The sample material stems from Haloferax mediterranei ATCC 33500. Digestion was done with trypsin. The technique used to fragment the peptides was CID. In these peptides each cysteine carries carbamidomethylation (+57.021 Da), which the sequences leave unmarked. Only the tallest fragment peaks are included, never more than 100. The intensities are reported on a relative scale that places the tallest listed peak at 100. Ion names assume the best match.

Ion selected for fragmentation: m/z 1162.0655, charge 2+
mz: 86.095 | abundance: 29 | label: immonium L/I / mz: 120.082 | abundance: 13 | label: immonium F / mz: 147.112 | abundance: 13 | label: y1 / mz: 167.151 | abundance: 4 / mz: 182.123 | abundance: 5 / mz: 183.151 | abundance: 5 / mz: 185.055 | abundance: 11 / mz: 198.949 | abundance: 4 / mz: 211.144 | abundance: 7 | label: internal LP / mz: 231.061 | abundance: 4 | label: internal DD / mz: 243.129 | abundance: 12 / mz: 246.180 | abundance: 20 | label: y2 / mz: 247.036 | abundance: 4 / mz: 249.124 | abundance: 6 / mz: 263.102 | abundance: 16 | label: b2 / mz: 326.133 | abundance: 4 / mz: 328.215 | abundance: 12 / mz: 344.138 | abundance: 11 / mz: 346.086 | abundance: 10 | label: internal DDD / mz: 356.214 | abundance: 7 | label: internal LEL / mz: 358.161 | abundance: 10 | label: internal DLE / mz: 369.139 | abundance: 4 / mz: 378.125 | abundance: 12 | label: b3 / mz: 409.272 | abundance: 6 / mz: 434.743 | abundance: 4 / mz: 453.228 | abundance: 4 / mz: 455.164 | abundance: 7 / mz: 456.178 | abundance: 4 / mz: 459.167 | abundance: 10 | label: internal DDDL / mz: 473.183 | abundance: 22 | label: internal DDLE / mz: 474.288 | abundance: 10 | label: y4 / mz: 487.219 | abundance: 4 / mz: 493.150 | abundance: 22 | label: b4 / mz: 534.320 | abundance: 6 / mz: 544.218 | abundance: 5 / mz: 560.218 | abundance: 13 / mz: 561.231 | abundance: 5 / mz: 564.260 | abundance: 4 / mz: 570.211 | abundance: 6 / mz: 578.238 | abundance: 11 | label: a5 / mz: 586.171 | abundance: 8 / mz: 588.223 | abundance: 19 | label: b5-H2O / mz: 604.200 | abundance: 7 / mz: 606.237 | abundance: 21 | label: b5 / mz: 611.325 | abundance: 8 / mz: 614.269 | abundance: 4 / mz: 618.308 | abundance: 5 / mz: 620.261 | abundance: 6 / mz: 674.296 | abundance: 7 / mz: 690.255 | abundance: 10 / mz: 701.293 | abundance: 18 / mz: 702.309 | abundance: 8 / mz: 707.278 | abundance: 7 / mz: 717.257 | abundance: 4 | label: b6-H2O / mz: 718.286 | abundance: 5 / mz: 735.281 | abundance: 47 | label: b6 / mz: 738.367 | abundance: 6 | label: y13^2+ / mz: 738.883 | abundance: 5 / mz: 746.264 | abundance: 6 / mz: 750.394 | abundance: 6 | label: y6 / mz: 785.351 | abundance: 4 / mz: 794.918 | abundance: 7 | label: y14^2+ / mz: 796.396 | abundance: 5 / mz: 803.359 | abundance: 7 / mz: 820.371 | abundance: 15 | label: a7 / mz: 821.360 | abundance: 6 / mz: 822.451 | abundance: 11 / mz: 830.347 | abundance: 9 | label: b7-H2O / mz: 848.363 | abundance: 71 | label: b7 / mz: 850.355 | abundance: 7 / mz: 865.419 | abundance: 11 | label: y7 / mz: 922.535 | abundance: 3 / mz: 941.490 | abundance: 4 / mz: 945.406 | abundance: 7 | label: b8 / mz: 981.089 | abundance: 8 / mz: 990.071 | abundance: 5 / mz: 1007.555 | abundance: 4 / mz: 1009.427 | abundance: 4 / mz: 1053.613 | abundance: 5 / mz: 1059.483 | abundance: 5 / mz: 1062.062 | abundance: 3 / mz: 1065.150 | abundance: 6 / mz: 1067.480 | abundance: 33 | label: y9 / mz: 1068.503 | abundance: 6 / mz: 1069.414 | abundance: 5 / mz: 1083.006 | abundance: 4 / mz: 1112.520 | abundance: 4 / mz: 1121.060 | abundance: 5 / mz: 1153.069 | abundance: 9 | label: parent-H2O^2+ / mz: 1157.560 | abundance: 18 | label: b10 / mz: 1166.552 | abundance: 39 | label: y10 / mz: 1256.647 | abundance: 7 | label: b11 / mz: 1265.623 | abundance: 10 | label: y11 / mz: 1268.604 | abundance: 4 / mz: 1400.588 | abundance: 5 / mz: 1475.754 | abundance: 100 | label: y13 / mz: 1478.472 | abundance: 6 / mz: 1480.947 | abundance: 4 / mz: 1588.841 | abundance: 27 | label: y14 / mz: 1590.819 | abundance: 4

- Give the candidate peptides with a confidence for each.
  1) FDDDLELPLVVSDDFEDLVK	99%

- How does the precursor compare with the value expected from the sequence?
  Theoretical m/z 1162.0650; mass error +0.4 ppm.

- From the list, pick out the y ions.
  y1, y2, y4, y6, y7, y9, y10, y11, y13 and y14.

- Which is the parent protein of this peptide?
  Large ribosomal subunit protein uL4 (rpl4LP, I3R7Q8), residues 131 to 150.